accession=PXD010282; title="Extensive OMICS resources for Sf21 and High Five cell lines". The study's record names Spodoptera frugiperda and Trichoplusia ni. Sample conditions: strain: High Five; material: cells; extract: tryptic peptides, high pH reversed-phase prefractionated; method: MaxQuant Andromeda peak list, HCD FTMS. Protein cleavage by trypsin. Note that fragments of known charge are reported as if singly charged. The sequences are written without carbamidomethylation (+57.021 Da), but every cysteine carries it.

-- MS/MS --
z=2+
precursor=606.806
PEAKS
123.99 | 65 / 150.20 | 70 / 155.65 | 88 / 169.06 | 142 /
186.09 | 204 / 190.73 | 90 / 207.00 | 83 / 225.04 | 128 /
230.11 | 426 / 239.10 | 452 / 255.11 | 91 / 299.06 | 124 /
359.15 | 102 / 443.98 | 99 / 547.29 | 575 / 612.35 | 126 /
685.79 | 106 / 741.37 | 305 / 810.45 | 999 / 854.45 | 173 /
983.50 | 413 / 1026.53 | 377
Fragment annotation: 547.29 -> y5 | 741.37 -> y7 +GH | 854.45 -> y8 +L | 983.50 -> y9 +E | 230.11 -> b2 +TQ | 359.15 -> b3 +E
Assignment: TQELGHPMATK
Est. probability: 90%
PTMs: none
Molecular formula: C51H85N15O17S
Explained intensity: 38%
Backbone bonds with an ion: 4 of 10
Source protein: Geranylgeranyl pyrophosphate synthase (LOC113500426, A0A7E5W8L1)